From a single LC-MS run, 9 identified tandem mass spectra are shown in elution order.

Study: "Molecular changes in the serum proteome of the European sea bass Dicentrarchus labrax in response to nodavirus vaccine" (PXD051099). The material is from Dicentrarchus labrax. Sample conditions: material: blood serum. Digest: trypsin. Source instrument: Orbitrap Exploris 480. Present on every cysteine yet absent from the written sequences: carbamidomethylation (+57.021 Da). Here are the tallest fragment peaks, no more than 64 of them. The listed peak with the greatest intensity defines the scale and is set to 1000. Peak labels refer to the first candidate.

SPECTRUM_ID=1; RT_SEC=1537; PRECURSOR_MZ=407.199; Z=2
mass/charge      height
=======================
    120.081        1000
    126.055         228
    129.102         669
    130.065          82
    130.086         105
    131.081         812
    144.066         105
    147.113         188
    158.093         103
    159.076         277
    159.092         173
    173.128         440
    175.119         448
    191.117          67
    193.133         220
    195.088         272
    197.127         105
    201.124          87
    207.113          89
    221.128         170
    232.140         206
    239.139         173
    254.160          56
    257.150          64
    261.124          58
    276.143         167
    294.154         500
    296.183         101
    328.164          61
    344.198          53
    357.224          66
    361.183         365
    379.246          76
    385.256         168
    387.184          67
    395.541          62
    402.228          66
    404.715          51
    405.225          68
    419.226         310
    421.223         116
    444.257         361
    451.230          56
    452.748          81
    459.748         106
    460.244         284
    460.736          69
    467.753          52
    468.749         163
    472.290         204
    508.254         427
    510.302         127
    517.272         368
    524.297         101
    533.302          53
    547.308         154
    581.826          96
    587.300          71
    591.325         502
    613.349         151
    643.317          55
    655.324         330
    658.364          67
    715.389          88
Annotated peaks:
ion	m/z
Imm-F	120.081
a2	131.081
y1-NH3	158.093
b2	159.076
y1	175.119
y5++	328.164
y3-CH4SO	357.224
y3	421.223
y4-CH4SO	444.257
y4	508.254
y5-CH4SO	591.325
y5	655.324
Suggested sequence: SAFSVM(ox)R
ID confidence: probable, 95%
Stretches of unproven order: S1-A2, V5-M6
Another precursor seems to contribute: RRPPGWSPLR (3+), giving y3 385.256, y4 472.290, y5 658.364, y6 715.389

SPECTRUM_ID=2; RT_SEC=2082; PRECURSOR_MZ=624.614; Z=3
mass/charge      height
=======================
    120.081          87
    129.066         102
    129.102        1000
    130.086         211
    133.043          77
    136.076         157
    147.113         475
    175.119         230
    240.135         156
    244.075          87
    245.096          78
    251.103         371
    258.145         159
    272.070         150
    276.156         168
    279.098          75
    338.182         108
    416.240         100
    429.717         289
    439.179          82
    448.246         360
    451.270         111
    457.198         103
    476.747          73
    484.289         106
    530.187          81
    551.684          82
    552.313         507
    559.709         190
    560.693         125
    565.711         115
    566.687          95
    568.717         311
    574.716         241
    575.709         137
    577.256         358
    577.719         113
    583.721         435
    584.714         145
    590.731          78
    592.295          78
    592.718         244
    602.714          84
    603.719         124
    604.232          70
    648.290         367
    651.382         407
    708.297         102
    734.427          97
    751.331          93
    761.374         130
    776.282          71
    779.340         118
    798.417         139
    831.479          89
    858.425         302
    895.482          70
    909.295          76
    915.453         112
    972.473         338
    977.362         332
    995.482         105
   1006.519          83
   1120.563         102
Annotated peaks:
ion	m/z
Imm-C(cam)	133.043
Imm-Y	136.076
y1	175.119
y2	338.182
y7-CH4SO++	416.240
y7++	448.246
y3	451.270
y8++	476.747
y4	552.313
b12-NH3++	602.714
b5	604.232
y5	651.382
b7	776.282
y14++	779.340
y6	798.417
y7	895.482
b10	977.362
Suggested sequence: KDACEGDSGGPM(ox)VTLYR
ID confidence: confident, 99%
Stretches of unproven order: K1-A3, C4-E5, G6-D7, S8-G9

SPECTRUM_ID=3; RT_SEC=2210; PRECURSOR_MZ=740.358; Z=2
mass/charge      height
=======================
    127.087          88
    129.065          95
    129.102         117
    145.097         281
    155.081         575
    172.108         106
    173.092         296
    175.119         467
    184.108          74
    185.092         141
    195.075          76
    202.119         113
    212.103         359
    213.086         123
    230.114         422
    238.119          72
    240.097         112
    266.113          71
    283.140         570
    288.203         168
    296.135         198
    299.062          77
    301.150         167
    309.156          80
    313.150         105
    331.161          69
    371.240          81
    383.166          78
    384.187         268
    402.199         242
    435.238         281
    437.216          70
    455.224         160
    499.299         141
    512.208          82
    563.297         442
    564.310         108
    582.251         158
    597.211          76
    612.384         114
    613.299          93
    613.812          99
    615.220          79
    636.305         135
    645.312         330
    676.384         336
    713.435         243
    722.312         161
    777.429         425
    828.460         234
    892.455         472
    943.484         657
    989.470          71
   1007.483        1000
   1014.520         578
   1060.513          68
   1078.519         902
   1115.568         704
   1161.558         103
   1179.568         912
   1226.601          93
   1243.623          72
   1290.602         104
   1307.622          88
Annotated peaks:
ion	m/z
a2	145.097
b2-H2O	155.081
b2	173.092
y1	175.119
int(TQ-CO)	202.119
int(TQ-H2O)	212.103
int(TQ)	230.114
b3-H2O	283.140
y2	288.203
b3	301.150
int(TQT-H2O)	313.150
int(TQT)	331.161
y3-CH4SO	371.240
b4-H2O	384.187
b4	402.199
y3	435.238
b5-H2O	455.224
y4-CH4SO	499.299
y4	563.297
y5-CH4SO	612.384
y11-H2O++	645.312
y5	676.384
y6-CH4SO	713.435
y6	777.429
y7-CH4SO	828.460
y7	892.455
y8-CH4SO	943.484
y8-H2O	989.470
y8	1007.483
y9-CH4SO	1014.520
y9-H2O	1060.513
y9	1078.519
y10-CH4SO	1115.568
y10-H2O	1161.558
y10	1179.568
y11-CH4SO	1243.623
y11-NH3	1290.602
y11	1307.622
Suggested sequence: ATQTADDTLQM(ox)IR
ID confidence: confident, 99%
Stretches of unproven order: A1-T2

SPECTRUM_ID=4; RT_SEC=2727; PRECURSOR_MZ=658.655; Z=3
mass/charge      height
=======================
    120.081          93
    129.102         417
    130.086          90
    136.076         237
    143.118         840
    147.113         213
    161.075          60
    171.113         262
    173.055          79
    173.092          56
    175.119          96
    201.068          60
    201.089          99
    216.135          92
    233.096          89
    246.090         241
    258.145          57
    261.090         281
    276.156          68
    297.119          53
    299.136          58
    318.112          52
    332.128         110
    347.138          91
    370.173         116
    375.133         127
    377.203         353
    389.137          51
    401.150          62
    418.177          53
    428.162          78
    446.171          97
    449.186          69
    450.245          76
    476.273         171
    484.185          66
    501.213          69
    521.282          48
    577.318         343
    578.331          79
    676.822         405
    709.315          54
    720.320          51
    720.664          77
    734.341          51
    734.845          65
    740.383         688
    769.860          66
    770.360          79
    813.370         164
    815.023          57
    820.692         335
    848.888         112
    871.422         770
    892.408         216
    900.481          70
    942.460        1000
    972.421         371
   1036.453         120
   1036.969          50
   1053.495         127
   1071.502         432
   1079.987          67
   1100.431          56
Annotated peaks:
ion	m/z
Imm-F	120.081
b2++	129.102
y1-NH3	130.086
Imm-Y	136.076
y1	147.113
y6	709.315
b14-NH3++	848.888
y9	1100.431
Suggested sequence: KKYELLVDM(ox)EDFEGNK
ID confidence: probable, 90%
Stretches of unproven order: Y3-V7, D8-E10, D11-N15

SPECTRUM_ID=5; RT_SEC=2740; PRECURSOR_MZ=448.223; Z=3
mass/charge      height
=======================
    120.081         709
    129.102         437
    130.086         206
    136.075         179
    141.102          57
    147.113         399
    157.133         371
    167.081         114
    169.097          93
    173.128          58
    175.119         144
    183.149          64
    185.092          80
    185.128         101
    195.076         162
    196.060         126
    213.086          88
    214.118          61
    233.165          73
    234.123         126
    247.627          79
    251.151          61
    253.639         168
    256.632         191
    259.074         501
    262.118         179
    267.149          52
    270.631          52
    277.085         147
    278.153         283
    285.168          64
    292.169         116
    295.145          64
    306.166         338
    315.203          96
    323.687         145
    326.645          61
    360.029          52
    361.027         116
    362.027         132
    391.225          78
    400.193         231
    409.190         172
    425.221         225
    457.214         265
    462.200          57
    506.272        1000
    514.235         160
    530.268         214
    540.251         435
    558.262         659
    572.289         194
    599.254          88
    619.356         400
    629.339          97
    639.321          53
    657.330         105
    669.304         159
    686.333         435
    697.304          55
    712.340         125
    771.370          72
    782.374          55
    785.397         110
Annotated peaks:
ion	m/z
Imm-F	120.081
y1-H2O	129.102
y1-NH3	130.086
y1	147.113
b5-H2O++	270.631
y2	278.153
b2	285.168
b3	400.193
y3	425.221
b4	457.214
a5	530.268
b5-H2O	540.251
b5	558.262
y4	572.289
a6	629.339
b6-H2O	639.321
b6	657.330
y5-NH3	669.304
y5	686.333
b7	771.370
y6	785.397
Suggested sequence: RQDGTVNFFMK
ID confidence: confident, 99%
Stretches of unproven order: R1-Q2

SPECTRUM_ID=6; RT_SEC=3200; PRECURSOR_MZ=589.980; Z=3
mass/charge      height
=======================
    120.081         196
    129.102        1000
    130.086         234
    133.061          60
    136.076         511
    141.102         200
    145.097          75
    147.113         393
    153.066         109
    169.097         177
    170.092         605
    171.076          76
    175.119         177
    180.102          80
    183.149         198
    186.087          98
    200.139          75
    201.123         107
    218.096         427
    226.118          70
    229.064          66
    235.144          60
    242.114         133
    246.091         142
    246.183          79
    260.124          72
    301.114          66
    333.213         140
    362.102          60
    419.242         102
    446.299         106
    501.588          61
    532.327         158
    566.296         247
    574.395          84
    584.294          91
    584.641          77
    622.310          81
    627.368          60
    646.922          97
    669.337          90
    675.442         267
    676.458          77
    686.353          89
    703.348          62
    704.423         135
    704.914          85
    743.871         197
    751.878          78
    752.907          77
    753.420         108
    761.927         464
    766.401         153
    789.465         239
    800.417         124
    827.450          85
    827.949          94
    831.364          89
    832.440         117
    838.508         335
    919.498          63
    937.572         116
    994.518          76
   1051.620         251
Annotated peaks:
ion	m/z
y1-H2O	129.102
y1-NH3	130.086
Imm-Y	136.076
y1	147.113
a2	218.096
b2-NH3	229.064
b2	246.091
y2	246.183
y3	333.213
int(MDD)	362.102
y4	446.299
y5	574.395
y6	675.442
y12++	704.423
y13-NH3++	753.420
y13++	761.927
y14++	827.450
y14++ 13C	827.949
b7	831.364
y7	838.508
y8	937.572
y9	1051.620
Suggested sequence: NMDDIKNVYTKLSVK
ID confidence: confident, 99%
Stretches of unproven order: D4-K6

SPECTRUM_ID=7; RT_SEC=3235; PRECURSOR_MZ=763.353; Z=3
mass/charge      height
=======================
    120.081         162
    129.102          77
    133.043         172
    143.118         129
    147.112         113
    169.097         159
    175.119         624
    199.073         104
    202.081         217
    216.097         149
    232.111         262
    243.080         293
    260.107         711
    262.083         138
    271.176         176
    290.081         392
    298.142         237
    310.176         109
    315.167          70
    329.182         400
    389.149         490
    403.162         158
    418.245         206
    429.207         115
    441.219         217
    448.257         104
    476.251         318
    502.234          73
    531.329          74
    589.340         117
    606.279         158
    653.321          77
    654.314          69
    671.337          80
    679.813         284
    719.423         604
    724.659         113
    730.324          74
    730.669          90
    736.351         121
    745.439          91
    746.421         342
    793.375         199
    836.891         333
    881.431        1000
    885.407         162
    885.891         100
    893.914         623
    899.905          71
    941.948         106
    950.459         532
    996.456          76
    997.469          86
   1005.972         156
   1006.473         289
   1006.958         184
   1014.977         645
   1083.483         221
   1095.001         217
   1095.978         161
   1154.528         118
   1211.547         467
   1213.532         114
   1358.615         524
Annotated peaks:
ion	m/z
Imm-F	120.081
y1-H2O	129.102
Imm-C(cam)	133.043
y1	147.112
int(NS)	202.081
int(GAS)	216.097
a2	232.111
b2	260.107
int(CE)	290.081
y2	310.176
int(LNS)	315.167
b3	389.149
int(CEL)	403.162
int(LNSN)	429.207
y7++	441.219
b4	502.234
y11++	606.279
y12++	679.813
y13++	736.351
y14++	793.375
y15++	836.891
y7	881.431
y16-NH3++	885.407
y16++	893.914
y17-NH3++	941.948
y17++	950.459
y8	996.456
y18-H2O++	1005.972
y18-H2O++ 13C	1006.473
y18++	1014.977
y9	1083.483
y19++	1095.001
y10	1154.528
y11	1211.547
y12	1358.615
Suggested sequence: VCELNSNIFGASDPCRGTYK
ID confidence: confident, 99%
Stretches of unproven order: P14-T18

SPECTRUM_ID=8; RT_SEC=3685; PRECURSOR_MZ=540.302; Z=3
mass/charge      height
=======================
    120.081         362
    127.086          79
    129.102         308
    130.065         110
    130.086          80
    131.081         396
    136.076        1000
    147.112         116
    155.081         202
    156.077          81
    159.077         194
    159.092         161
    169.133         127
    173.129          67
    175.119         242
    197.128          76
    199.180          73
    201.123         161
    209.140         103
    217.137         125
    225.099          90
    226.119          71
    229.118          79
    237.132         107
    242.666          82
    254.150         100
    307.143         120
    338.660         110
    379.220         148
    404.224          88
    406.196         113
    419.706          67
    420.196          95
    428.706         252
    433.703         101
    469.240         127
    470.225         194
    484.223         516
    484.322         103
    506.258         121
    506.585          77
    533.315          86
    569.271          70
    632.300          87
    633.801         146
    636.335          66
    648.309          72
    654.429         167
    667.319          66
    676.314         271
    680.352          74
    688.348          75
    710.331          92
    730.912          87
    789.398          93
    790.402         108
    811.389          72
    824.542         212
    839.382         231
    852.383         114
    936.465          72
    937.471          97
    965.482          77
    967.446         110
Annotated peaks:
ion	m/z
a2	131.081
b2	159.077
y1	175.119
y4++	242.666
y4	484.322
y6	654.429
y13++	730.912
y8	824.542
b8	852.383
Suggested sequence: SAEEQHLGILGPVLR
ID confidence: probable, 90%
Stretches of unproven order: S1-A2, E3-L7, L10-G11, P12-L14
Another precursor seems to contribute: VPGVYYFTFHSAAR (3+), giving b2 197.128, b3 254.150, y4 404.224, y6 688.348, y7 789.398, y8 936.465

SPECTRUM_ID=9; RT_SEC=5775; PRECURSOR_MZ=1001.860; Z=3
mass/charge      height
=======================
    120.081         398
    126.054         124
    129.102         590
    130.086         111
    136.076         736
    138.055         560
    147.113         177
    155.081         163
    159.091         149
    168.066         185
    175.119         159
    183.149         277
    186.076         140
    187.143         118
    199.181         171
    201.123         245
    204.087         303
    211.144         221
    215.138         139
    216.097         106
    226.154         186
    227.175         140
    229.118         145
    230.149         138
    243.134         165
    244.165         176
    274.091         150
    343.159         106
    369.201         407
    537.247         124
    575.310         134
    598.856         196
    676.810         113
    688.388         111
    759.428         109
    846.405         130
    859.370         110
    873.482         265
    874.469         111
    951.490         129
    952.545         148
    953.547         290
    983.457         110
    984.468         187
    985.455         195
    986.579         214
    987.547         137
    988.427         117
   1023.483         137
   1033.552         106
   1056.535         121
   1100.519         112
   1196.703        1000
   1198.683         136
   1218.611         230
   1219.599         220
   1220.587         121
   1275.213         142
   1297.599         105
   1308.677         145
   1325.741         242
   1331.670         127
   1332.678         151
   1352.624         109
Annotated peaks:
ion	m/z
y1-H2O	129.102
y1-NH3	130.086
Imm-Y	136.076
y1	147.113
int(DIN)	343.159
b4	537.247
y5	575.310
y11++	598.856
b11++	676.810
y6	688.388
y7	759.428
y8	873.482
y9	986.579
b8	1023.483
y11	1196.703
b10-H2O	1219.599
b10-NH3	1220.587
y12	1325.741
b11	1352.624
Suggested sequence: YMKNPEM(ox)ITIDINVEPIINAINTNVK
ID confidence: probable, 85%
Lower-ranked matches: anything else (unlikely, 15%)
Stretches of unproven order: Y1-N4, P5-I8, T9-D11, I12-V14, P16-I17, N22-V25